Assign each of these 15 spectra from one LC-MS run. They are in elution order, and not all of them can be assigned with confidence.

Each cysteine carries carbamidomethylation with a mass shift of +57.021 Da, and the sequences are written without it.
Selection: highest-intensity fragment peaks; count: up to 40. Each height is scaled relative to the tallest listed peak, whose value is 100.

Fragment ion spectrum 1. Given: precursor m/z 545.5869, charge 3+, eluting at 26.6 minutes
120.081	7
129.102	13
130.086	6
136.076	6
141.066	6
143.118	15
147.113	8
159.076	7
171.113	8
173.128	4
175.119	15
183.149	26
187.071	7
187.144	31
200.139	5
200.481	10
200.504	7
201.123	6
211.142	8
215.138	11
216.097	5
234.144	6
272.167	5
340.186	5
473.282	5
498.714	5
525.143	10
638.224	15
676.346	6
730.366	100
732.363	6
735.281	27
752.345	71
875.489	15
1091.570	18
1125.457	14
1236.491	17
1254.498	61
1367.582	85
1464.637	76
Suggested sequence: VAPLEEEDPCIQGR + a sodium ion in place of a proton (+21.982 Da) (site open)
Est. probability: 0.90
Protein match: LOW QUALITY PROTEIN: nidogen-2 (LOC408797, A0A7M7L2C4) | Observed mass: 1633.739 Da
Ion assignments: 143.118 -> a2; 171.113 -> b2; 175.119 -> y1; 183.149 -> internal PL-CO; 211.142 -> internal PL; 340.186 -> internal PLE; 473.282 -> y4; 498.714 -> y8(2+); 525.143 -> internal EEE(+21.98)D; 730.366 -> y6; 735.281 -> internal PLEEE(+21.98)D; 1125.457 -> y9; 1236.491 -> y10-H2O; 1254.498 -> y10; 1367.582 -> y11; 1464.637 -> y12

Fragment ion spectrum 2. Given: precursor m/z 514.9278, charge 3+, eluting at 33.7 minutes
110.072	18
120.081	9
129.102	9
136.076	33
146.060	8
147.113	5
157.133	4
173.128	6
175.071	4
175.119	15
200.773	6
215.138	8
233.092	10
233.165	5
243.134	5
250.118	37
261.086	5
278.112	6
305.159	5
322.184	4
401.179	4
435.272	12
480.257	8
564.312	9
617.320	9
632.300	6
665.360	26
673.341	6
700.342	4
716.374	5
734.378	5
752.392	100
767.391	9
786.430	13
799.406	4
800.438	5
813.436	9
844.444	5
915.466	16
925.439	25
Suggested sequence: SIHNNYPVHTFGR via the M+1 peak
Est. probability: 0.75
Observed mass: 1541.762 Da (M+1 peak)
Ion assignments: 110.072 -> imm(H); 120.081 -> imm(F); 136.076 -> imm(Y); 173.128 -> a2; 175.119 -> y1; 480.257 -> y4; 617.320 -> y5; 716.374 -> y6; 813.436 -> y7; 925.439 -> b8

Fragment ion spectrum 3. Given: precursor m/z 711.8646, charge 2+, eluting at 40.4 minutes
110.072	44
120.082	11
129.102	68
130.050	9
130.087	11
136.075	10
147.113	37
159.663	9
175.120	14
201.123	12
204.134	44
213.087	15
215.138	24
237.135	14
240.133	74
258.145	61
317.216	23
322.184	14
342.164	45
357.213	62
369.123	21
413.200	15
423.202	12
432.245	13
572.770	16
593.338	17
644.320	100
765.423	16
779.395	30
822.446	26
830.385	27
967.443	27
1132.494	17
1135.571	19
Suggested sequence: (+43.01)-TLVVHADPDDLGK
Est. probability: 0.90
Monoisotopic mass: 1421.7151 Da | Explained intensity: 70% | Bonds covered: 9 of 12 | Protein match: Superoxide dismutase [Cu-Zn] (409398, A0A7M6UDS2) | Observed mass: 1421.715 Da
Ion assignments: 110.072 -> imm(H); 129.102 -> y1-H2O; 130.087 -> y1-NH3; 147.113 -> y1; 204.134 -> y2; 213.087 -> internal DP; 237.135 -> internal VH; 240.133 -> b2-H2O; 258.145 -> b2; 317.216 -> y3; 357.213 -> b3; 432.245 -> y4; 593.338 -> b5; 644.320 -> y6; 779.395 -> b7; 830.385 -> y8; 967.443 -> y9

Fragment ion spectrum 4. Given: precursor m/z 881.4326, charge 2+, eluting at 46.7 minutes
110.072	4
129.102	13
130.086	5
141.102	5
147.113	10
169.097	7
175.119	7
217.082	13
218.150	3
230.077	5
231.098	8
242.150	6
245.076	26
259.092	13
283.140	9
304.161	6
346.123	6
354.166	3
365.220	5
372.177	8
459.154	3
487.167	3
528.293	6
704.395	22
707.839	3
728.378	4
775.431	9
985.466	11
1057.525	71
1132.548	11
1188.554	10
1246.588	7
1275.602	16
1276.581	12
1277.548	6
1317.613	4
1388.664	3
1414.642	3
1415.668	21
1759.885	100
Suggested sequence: EELLSMPEEQQSAIR via the M+2 peak
Est. probability: 0.90
Monoisotopic mass: 1758.8458 Da | Explained intensity: 29% | Bonds covered: 6 of 14 | Protein match: Vesicle transport protein SEC20 isoform X1 (552153, A0A7M7H4P9) | Observed mass: 1760.851 Da (M+2 peak)
Ion assignments: 175.119 -> y1; 231.098 -> a2; 259.092 -> b2; 354.166 -> b3-H2O; 372.177 -> b3; 1057.525 -> y9; 1188.554 -> y10; 1275.602 -> y11; 1388.664 -> y12

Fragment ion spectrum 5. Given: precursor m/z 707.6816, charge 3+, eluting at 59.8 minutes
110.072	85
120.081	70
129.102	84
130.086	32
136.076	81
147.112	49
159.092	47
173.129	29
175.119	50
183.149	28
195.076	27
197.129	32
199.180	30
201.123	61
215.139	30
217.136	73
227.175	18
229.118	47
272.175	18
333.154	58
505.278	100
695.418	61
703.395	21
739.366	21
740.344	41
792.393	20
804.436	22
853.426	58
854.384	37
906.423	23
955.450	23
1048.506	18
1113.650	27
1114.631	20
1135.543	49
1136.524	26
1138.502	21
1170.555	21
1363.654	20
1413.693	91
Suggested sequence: QEADSLIDLSDETDALEKK via the M+1 peak
Est. probability: 0.90
Monoisotopic mass: 2119.0168 Da | Explained intensity: 22% | Bonds covered: 6 of 18 | Protein match: TOM1-like protein 2 isoform X1 (726833, A0A7M7G020) | Observed mass: 2120.023 Da (M+1 peak)
Ion assignments: 129.102 -> y1-H2O; 130.086 -> y1-NH3; 147.112 -> y1; 703.395 -> y6; 740.344 -> b7-NH3; 804.436 -> y7; 854.384 -> b8-H2O; 1048.506 -> y9; 1135.543 -> y10; 1363.654 -> y12

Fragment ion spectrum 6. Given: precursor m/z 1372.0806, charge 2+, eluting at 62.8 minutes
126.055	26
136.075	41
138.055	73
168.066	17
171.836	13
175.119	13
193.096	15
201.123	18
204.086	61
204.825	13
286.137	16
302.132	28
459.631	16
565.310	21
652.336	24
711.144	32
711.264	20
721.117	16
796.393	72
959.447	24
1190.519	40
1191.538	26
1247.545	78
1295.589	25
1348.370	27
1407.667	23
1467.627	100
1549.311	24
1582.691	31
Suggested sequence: DIGYNGYGTGYN(+0.98)GYGGSSYGSSYNLR
Est. probability: 0.75
Other contenders: DIGYN(+0.98)GYGTGYNGYGGSSYGSSYNLR (prob. 0.15)
Protein match: Prisilkin-39 isoform X1 (LOC552190, A0A7M7GV23) | Observed mass: 2742.147 Da
Ion assignments, assuming the first: 136.075 -> imm(Y); 175.119 -> y1; 201.123 -> a2; 286.137 -> b3; 565.310 -> y4; 652.336 -> y5; 796.393 -> y7; 959.447 -> y8; 1190.519 -> y11; 1247.545 -> y12; 1467.627 -> y14; 1582.691 -> y15

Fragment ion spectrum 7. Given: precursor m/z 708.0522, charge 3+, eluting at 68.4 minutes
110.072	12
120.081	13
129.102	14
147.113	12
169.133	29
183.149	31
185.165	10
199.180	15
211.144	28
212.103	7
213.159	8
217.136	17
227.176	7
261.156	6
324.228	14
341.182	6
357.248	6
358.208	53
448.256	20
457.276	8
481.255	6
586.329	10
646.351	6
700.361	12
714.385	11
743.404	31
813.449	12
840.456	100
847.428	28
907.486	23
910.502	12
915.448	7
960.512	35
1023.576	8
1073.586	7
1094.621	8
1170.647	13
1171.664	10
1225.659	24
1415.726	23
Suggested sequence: ILQEAQNVMALTHVDTPLK via the M+1 peak
Est. probability: 0.90
Monoisotopic mass: 2120.1300 Da | Explained intensity: 17% | Bonds covered: 7 of 18 | Protein match: Cell division cycle 5-like protein (LOC552527, A0A7M7RAG4) | Observed mass: 2121.135 Da (M+1 peak)
Ion assignments: 110.072 -> imm(H); 129.102 -> y1-H2O; 147.113 -> y1; 199.180 -> a2; 227.176 -> b2; 357.248 -> y3; 910.502 -> y8; 1023.576 -> y9; 1094.621 -> y10; 1225.659 -> y11

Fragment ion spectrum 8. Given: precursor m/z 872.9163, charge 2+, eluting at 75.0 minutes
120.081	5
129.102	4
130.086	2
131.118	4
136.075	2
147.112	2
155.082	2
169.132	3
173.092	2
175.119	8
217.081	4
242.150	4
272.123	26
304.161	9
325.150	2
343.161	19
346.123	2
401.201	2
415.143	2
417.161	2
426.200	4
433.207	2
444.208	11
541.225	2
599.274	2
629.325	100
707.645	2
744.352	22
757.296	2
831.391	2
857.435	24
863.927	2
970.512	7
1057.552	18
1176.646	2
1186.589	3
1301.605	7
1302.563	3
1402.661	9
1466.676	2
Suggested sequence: (+43.01)-DLATDESIIDPVEER
Est. probability: 0.85
Monoisotopic mass: 1743.8163 Da | Explained intensity: 86% | Bonds covered: 12 of 14 | Protein match: Moesin/ezrin/radixin homolog 1 (LOC412799, A0A7M7LRJ2) | Observed mass: 1743.818 Da
Ion assignments: 155.082 -> internal AT-H2O; 173.092 -> internal AT; 175.119 -> y1; 217.081 -> internal TD; 272.123 -> b2; 304.161 -> y2; 325.150 -> b3-H2O; 343.161 -> b3; 346.123 -> internal TDE; 401.201 -> internal LATD; 417.161 -> internal ATDE; 426.200 -> b4-H2O; 433.207 -> y3; 444.208 -> b4; 541.225 -> b5-H2O; 629.325 -> y5; 744.352 -> y6; 757.296 -> b7-H2O; 857.435 -> y7; 970.512 -> y8; 1057.552 -> y9; 1186.589 -> y10; 1402.661 -> y12

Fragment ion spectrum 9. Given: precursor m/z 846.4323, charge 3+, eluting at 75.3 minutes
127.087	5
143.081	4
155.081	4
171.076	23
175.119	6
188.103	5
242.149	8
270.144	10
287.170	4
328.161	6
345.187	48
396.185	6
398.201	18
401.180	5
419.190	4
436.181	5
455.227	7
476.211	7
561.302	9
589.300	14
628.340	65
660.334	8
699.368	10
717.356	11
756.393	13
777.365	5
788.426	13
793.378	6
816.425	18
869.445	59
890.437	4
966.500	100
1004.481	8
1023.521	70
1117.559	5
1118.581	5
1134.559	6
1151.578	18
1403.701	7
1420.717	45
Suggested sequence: MGIP(+15.99)GFTGIAGVP(+15.99)GVQGPP(+15.99)GAP(+15.99)GIP(+15.99)GR
Est. probability: 0.65
Observed mass: 2536.275 Da
Ion assignments: 127.087 -> internal GP-CO; 143.081 -> internal P(+15.99)G-CO; 155.081 -> internal GP; 171.076 -> internal P(+15.99)G; 175.119 -> y1; 242.149 -> internal GIA; 270.144 -> internal GVP(+15.99); 328.161 -> y3-NH3; 345.187 -> y3; 396.185 -> internal QGPP(+15.99); 398.201 -> internal P(+15.99)GVQ; 419.190 -> internal P(+15.99)GFT; 455.227 -> internal P(+15.99)GVQG; 476.211 -> internal P(+15.99)GFTG; 589.300 -> internal P(+15.99)GFTGI; 628.340 -> y6; 699.368 -> y7; 756.393 -> y8; 777.365 -> b8; 869.445 -> y9; 890.437 -> b9; 966.500 -> y10; 1023.521 -> y11; 1117.559 -> b12; 1118.581 -> y24(2+); 1134.559 -> y12-NH3; 1151.578 -> y12; 1403.701 -> y15-NH3; 1420.717 -> y15

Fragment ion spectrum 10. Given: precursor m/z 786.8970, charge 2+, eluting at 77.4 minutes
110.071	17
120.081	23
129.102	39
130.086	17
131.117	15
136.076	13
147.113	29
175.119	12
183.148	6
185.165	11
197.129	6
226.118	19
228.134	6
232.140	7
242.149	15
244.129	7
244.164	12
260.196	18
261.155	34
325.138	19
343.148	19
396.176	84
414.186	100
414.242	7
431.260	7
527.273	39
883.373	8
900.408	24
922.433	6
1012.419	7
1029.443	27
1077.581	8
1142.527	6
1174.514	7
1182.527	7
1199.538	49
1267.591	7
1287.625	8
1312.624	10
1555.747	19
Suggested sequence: (+43.01)-EVDRLEDELGINK
Est. probability: 0.55
Observed mass: 1571.779 Da
Ion assignments: 129.102 -> y1-H2O; 130.086 -> y1-NH3; 147.113 -> y1; 244.129 -> a2; 261.155 -> y2; 431.260 -> y4; 883.373 -> b7-NH3; 900.408 -> b7; 1012.419 -> b8-NH3; 1029.443 -> b8; 1142.527 -> b9; 1182.527 -> b10-NH3; 1199.538 -> b10; 1312.624 -> b11

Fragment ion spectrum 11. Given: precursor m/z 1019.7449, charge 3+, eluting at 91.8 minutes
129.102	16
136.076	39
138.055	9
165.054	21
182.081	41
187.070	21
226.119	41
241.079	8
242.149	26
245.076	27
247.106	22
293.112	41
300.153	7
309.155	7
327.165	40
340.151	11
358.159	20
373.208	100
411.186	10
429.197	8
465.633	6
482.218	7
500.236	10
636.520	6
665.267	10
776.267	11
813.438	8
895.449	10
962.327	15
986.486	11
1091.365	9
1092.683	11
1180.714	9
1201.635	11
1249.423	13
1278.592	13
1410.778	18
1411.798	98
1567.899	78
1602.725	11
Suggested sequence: EDLAALEKDYEEVGMDSAEGEGEGAEEY + a sodium ion in place of a proton (+21.982 Da) (site open)
Est. probability: 0.40
Observed mass: 3056.213 Da
Ion assignments: 136.076 -> imm(Y); 182.081 -> y1; 245.076 -> b2; 293.112 -> y2-H2O; 300.153 -> internal DLA; 340.151 -> b3-H2O; 358.159 -> b3; 411.186 -> b4-H2O; 429.197 -> b4; 482.218 -> b5-H2O; 500.236 -> b5; 776.267 -> y7; 962.327 -> y9; 1091.365 -> y10; 1249.423 -> y12

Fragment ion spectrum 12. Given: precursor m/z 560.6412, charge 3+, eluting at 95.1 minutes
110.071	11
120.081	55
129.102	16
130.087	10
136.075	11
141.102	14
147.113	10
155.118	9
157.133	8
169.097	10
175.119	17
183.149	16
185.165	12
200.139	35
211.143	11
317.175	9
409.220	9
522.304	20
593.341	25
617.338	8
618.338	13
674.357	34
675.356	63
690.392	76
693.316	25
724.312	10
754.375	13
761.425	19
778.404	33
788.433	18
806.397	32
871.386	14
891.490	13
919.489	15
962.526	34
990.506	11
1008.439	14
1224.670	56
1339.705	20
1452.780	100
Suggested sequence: NILDTNLLAPAIFSR, carrying a sodium ion in place of a proton (+21.982 Da) at an undetermined site
Est. probability: 0.90
Protein match: Farnesol dehydrogenase (724721, A0A7M7G1U9) | Observed mass: 1678.902 Da
Ion assignments: 120.081 -> imm(F); 141.102 -> internal AP-CO; 169.097 -> internal AP; 175.119 -> y1; 200.139 -> a2; 409.220 -> y3; 522.304 -> y4; 593.341 -> y5; 690.392 -> y6; 693.316 -> b6; 761.425 -> y7; 778.404 -> a7; 806.397 -> b7; 891.490 -> a8; 919.489 -> b8; 1339.705 -> y12; 1452.780 -> y13

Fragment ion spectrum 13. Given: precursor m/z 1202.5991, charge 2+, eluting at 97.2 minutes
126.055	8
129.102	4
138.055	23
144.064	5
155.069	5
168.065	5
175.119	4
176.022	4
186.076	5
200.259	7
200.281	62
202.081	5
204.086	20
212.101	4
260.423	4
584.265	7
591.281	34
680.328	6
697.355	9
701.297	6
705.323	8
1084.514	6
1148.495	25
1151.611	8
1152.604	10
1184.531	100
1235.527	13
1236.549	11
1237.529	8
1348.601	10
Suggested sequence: SNGELTILNLISPSGAMNPEMSK via the M+1 peak
Est. probability: 0.85
Monoisotopic mass: 2402.1821 Da | Explained intensity: 31% | Bonds covered: 6 of 22 | Protein match: Protein seele (LOC410890, A0A7M7IT99) | Observed mass: 2403.184 Da (M+1 peak)
Ion assignments: 129.102 -> y1-H2O; 202.081 -> b2; 584.265 -> b6-H2O; 591.281 -> y5; 697.355 -> b7-H2O; 705.323 -> y6; 1148.495 -> y11; 1151.611 -> b11-NH3; 1152.604 -> b11-NH3 M+1; 1235.527 -> y12; 1348.601 -> y13

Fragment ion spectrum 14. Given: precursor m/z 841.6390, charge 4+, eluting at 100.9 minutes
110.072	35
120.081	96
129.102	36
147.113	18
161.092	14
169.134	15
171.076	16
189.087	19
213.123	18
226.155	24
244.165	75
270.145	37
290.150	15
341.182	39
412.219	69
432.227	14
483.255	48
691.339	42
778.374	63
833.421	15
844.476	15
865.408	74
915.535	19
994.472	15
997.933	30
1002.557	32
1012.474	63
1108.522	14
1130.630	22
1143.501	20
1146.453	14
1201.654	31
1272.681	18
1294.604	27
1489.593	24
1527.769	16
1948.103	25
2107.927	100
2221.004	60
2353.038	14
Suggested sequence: STVANFQCTDIDDPLHTGLIMFSSGTTGMPK + a sodium ion in place of a proton (+21.982 Da) (site open)
Est. probability: 0.40
Observed mass: 3362.527 Da
Ion assignments: 110.072 -> imm(H); 120.081 -> imm(F); 129.102 -> y1-H2O; 147.113 -> y1; 161.092 -> a2; 171.076 -> b2-H2O; 189.087 -> b2; 226.155 -> y2-H2O; 244.165 -> y2; 270.145 -> b3-H2O; 341.182 -> b4-H2O; 432.227 -> y4; 691.339 -> y7; 778.374 -> y8; 865.408 -> y9; 994.472 -> y10-H2O; 997.933 -> b18(2+); 1012.474 -> y10; 1143.501 -> y11; 1146.453 -> b10; 1489.593 -> b13; 1527.769 -> y15; 2107.927 -> b19; 2221.004 -> b20

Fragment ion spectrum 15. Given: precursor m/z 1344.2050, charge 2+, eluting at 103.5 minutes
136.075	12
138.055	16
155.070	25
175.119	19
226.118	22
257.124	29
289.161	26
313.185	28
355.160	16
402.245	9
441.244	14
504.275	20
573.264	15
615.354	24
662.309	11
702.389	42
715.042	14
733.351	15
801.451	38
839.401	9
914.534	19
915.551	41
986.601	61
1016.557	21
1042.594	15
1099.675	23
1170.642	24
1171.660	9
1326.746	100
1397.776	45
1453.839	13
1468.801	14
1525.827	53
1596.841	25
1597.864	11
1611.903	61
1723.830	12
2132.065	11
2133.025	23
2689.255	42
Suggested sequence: ALQQLPTVIADNAGYDSAQLISELR via the M+1 peak
Est. probability: 0.40
Other contenders: ALQQLPTVIADN(+0.98)AGYDSAQLISELR (prob. 0.15)
Observed mass: 2686.395 Da (M+1 peak)
Ion assignments, assuming the first: 136.075 -> imm(Y); 175.119 -> y1; 313.185 -> b3; 441.244 -> b4; 504.275 -> y4

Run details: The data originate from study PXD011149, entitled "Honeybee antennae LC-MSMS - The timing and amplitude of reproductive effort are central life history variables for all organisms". The sample was prepared from Apis mellifera. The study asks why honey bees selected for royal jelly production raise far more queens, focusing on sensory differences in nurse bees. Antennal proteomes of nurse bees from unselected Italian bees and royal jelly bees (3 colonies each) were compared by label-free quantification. The protease used was trypsin. The measurements were made on Q Exactive.